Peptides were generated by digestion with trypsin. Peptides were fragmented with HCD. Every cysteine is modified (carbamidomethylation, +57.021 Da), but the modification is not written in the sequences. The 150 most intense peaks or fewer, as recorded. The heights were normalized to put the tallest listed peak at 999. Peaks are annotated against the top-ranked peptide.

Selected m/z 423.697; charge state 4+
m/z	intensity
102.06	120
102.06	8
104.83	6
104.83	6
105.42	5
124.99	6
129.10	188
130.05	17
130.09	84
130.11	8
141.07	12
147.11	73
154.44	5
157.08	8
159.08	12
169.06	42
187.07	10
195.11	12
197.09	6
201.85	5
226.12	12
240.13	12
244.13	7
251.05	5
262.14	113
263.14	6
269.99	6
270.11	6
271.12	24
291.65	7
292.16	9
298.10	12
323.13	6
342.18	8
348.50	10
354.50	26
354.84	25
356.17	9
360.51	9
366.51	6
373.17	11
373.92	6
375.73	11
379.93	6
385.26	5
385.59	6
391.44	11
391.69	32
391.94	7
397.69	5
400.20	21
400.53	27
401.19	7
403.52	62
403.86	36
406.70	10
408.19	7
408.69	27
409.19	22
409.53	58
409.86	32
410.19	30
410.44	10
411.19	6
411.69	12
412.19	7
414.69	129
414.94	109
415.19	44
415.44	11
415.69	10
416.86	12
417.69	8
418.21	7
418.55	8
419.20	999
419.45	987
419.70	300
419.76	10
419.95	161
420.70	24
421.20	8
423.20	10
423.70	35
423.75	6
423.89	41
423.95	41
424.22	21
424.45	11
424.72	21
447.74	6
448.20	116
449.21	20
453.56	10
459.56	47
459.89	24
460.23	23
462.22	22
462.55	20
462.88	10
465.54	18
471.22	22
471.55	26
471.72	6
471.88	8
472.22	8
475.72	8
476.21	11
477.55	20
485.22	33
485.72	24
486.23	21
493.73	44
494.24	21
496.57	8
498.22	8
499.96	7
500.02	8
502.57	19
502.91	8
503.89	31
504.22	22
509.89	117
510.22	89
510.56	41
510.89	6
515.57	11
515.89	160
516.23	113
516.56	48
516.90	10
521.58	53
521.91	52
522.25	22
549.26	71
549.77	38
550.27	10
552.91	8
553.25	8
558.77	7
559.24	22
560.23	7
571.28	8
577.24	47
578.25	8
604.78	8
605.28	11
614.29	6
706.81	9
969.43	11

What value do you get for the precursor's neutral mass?
That works out to 1690.759 Da: (m/z − 1.00728) × 4.

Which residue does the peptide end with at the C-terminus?
That is lysine (K).

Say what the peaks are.
* 147.11 = y1 +K
* 262.14 = y2 +D
* 448.20 = y4 +GE
* 577.24 = y5 +E
* 417.69 = y7^2 +EK
* 416.86 = y10^3 +REE
* 459.56 = y11^3 +K
* 502.57 = y12^3 +E
* 521.58 = y13^3 +G
* 391.44 = y13^4
* 187.07 = b2 +EG
* 477.55 = b12^3
* 515.89 = b13^3 +D
* 129.10 = y1-H2O
* 130.09 = y1-NH3
* 244.13 = y2-H2O
* 373.17 = y3-H2O
* 559.24 = y5-H2O
* 408.69 = y7-H2O^2
* 169.06 = b2-H2O
* 298.10 = b3-H2O
* 291.65 = b5-H2O^2
* 356.17 = b6-H2O^2
* 969.43 = b8-H2O
* 485.22 = b8-H2O^2
* 549.26 = b9-H2O^2
* 706.81 = b12-H2O^2
* 102.06 = a1
* 159.08 = a2
* 419.20 = p-H2O^4
* 419.45 = p-NH3^4
* 423.70 = p^4
* 415.19 = REE internal
* 516.23 = EEEK internal
* 130.11 = y1-H2O+i
* 263.14 = y2+i
* 409.19 = y7-H2O^2+i
* 419.70 = p-NH3^4+i
* 419.95 = p-NH3^4+2i
* 423.95 = p^4+i
* 449.21 = y4+i
* 459.89 = y11^3+i
* 460.23 = y11^3+2i
* 485.72 = b8-H2O^2+i
* 486.23 = b8-H2O^2+2i
* 502.91 = y12^3+i
* 521.91 = y13^3+i
* 522.25 = y13^3+2i
* 549.77 = b9-H2O^2+i
* 550.27 = b9-H2O^2+2i
* 578.25 = y5+i

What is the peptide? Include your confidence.
EGEKREEEKEGEDK
P(correct): 99%